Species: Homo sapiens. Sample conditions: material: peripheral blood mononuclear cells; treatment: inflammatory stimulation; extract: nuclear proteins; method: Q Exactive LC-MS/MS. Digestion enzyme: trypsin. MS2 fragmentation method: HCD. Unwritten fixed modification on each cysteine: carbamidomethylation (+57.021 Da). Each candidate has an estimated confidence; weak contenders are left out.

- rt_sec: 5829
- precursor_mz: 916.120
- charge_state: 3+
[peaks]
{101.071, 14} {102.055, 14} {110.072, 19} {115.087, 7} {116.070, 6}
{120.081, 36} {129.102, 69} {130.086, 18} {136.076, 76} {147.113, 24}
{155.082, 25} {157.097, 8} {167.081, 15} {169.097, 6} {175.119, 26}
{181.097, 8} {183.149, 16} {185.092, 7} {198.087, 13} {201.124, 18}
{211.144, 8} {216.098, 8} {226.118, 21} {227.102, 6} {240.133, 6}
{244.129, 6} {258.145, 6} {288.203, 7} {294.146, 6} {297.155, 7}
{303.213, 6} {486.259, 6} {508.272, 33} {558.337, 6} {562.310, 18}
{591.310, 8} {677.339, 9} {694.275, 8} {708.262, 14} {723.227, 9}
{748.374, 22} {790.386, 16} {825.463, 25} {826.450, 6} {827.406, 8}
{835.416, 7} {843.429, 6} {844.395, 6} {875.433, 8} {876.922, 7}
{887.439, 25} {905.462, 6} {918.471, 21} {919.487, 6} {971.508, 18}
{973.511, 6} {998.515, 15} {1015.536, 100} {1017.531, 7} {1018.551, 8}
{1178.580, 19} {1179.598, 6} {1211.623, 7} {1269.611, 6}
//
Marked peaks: 101.071 is imm(Q), 129.102 is y1-H2O, 130.086 is y1-NH3, 136.076 is imm(Y), 147.113 is y1, 155.082 is int PG, 198.087 is int NT-H2O, 201.124 is int TV, 216.098 is int NT, 226.118 is b2-H2O, 227.102 is b2-NH3, 244.129 is b2, 258.145 is y2-NH3, 508.272 is y9(2+), 562.310 is y4, 591.310 is b5, 677.339 is y5, 748.374 is y6, 905.462 is b8, 918.471 is y8, 998.515 is y9-NH3, 1015.536 is y9, 1018.551 is b9, 1178.580 is y10
Suggested sequence: KDLYANTVLSGGTTM[+15.9949]YPGIADRMQK (0.90)
Elemental formula: C118H192N32O39S2
Theoretical neutral mass: 2745.3466 Da
Matched intensity: 57%
Bonds covered: 11 of 24
Measured neutral mass: 2745.338 Da